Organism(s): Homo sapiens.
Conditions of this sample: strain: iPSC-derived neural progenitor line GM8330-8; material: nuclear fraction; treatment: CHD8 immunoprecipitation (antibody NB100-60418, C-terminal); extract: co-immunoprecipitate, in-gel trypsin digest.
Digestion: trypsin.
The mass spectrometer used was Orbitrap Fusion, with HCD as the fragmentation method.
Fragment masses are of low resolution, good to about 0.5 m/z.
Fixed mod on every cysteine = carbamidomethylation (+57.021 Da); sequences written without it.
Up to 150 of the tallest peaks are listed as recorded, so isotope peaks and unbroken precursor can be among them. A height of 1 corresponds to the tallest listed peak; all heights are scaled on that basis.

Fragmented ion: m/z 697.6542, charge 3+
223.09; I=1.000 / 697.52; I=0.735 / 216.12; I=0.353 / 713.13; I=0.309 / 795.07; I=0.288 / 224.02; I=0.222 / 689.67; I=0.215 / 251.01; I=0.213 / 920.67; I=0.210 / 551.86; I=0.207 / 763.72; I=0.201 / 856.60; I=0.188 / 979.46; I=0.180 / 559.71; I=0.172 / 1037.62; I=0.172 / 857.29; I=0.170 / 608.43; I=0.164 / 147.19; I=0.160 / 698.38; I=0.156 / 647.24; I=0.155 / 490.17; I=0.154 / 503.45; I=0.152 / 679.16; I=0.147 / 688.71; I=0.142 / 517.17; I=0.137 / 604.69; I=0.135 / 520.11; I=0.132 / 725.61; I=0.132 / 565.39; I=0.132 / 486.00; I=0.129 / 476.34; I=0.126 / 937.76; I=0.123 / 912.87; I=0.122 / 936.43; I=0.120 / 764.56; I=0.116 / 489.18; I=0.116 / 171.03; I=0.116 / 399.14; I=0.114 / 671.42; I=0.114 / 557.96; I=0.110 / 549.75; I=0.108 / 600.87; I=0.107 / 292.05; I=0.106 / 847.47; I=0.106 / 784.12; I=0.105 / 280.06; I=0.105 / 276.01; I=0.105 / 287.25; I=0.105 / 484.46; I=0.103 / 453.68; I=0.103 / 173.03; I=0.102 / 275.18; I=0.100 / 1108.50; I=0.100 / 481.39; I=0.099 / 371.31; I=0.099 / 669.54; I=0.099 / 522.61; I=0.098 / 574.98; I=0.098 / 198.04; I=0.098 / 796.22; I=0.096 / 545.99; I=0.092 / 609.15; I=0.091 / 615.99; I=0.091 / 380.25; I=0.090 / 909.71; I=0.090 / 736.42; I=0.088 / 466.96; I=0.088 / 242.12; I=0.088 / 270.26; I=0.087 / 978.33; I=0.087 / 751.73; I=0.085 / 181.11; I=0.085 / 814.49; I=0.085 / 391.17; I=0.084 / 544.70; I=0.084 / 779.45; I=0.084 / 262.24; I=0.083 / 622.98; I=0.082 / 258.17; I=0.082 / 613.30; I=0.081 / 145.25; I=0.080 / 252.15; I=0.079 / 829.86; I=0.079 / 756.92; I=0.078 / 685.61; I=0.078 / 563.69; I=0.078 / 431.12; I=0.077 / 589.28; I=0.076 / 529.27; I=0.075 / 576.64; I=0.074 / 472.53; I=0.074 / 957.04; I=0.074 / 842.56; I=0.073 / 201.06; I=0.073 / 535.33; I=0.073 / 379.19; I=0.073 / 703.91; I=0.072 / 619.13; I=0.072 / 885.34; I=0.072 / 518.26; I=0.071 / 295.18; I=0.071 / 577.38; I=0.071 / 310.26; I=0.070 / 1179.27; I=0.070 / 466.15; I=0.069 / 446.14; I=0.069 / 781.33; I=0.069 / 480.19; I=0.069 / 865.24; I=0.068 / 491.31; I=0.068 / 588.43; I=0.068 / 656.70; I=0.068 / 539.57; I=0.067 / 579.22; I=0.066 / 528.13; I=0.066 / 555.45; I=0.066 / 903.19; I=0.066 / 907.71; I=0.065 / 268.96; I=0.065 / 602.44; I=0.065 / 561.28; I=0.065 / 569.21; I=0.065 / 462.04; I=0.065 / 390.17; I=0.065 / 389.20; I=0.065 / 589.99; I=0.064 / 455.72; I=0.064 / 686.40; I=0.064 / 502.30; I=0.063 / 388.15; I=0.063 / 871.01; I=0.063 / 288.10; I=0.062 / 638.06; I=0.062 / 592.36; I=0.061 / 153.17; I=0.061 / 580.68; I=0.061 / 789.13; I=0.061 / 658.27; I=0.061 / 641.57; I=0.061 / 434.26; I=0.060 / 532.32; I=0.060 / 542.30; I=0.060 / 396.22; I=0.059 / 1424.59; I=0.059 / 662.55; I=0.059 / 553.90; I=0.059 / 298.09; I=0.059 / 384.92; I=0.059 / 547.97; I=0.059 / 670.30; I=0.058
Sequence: SYQSVTCQ[Deamidated]VTHEGHTVEK
Confidence in the match: fair
Also possible: SYQ[Deamidated]SVTCQVTHEGHTVEK (speculative)
Same sequence; the site is what is uncertain.
Neutral mass: 2089.941 Da
Labelled peaks for the leading candidate:
147.19,y1
223.09,a2
251.01,b2
258.17,y2-H2O
379.19,b3
466.15,b4
476.34,y4
565.39,b5
613.30,y5
647.24,b11 2+
713.13,y12 2+
857.29,y15 2+
936.43,y8
1037.62,y9